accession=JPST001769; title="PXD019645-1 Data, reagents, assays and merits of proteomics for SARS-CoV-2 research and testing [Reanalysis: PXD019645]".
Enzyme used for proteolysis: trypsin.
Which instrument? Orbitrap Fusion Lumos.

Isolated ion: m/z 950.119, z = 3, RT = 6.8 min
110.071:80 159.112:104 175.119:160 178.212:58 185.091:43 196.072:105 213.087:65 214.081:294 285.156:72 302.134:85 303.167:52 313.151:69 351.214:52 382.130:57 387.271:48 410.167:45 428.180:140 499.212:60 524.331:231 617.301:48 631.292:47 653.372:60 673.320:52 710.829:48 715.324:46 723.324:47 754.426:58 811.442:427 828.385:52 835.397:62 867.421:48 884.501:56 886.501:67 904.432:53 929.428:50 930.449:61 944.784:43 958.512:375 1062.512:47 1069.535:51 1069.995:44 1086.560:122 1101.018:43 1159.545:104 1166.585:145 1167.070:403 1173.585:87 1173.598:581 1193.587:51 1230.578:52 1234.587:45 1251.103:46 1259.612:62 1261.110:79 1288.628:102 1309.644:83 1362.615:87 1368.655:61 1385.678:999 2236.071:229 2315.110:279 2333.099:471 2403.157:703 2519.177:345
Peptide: GSSVDAPPRPC[+57.0215]HTTPDSQFGTEHVLR 99%
Formula: C120H186N38O41S
Theoretical neutral mass: 2847.3358 Da
Intensity explained: 64%
Neutral mass: 2847.335 Da
Matched peaks:
110.071 80 Imm-H
159.112 104 ?
175.119 160 y1
178.212 58 ?
185.091 43 internal-PD-CO
196.072 105 ?
213.087 65 internal-PD
214.081 294 b3-H2O
285.156 72 ?
302.134 85 internal-SVD
303.167 52 ?
313.151 69 b4-H2O
351.214 52 internal-PPR
382.130 57 ?
387.271 48 y3
410.167 45 ?
428.180 140 b5-H2O
499.212 60 b6-H2O
524.331 231 y4
617.301 48 ?
631.292 47 b12++
653.372 60 y5
673.320 52 ?
710.829 48 ?
715.324 46 ?
723.324 47 b14-H2O++
754.426 58 y6
811.442 427 y7
828.385 52 ?
835.397 62 ?
867.421 48 b9
884.501 56 ?
886.501 67 ?
904.432 53 ?
929.428 50 ?
930.449 61 ?
944.784 43 ?
958.512 375 y8
1062.512 47 ?
1069.535 51 ?
1069.995 44 ?
1086.560 122 y9
1101.018 43 ?
1159.545 104 ?
1166.585 145 y20++
1167.070 403 ?
1173.585 87 ?
1173.598 581 y10
1193.587 51 y21-NH3++
1230.578 52 ?
1234.587 45 ?
1251.103 46 y22-NH3++
1259.612 62 y22++
1261.110 79 ?
1288.628 102 y11
1309.644 83 ?
1362.615 87 b13
1368.655 61 y12-NH3
1385.678 999 y12
2236.071 229 ?
2315.110 279 y20-NH3
2333.099 471 ?
2403.157 703 y21
2519.177 345 ?